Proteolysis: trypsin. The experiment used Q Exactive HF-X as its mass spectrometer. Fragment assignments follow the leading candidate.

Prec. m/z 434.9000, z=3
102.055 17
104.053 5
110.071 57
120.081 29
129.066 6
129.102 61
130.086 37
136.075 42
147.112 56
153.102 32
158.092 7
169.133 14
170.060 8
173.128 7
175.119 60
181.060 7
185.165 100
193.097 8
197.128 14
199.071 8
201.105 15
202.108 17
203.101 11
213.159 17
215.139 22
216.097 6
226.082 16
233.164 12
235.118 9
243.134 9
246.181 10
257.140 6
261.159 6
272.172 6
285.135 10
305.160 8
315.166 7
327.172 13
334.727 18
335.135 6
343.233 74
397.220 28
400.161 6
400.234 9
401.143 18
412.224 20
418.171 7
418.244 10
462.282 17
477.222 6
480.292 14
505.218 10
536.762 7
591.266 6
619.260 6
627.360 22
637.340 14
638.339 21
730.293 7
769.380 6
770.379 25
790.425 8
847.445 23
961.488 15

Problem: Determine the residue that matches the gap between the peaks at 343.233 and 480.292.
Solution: Taking the difference yields 137.059, in agreement with histidine (H), residue mass 137.059.

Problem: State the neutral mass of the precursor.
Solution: Applying (m/z − 1.00728) × 3 yields 1301.678 Da.

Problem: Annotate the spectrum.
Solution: 147.112 = y1; 246.181 = y2; 343.233 = y3; 480.292 = y4; 627.360 = y5; 790.425 = y6; 847.445 = y7; 961.488 = y8; 213.159 = b2; 129.102 = y1-H2O; 130.086 = y1-NH3; 462.282 = y4-H2O; 536.762 = y9-H2O++; 185.165 = a2; 169.133 = int. PV-CO; 197.128 = int. PV; 215.139 = int. IE-CO; 235.118 = int. HP; 243.134 = int. IE; 257.140 = int. FH-CO; 285.135 = int. FH; 335.135 = int. NGY; 505.218 = int. GYFH; 102.055 = imm E; 110.071 = imm H; 120.081 = imm F; 136.075 = imm Y

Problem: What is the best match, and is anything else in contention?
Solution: VIENGYFHPVK
Match probability: 99%

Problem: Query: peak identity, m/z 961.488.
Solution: That's y8 at m/z 961.488, in other words the last 8 residues (NGYFHPVK), charge 1+.

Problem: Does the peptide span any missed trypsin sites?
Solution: No missed cleavages.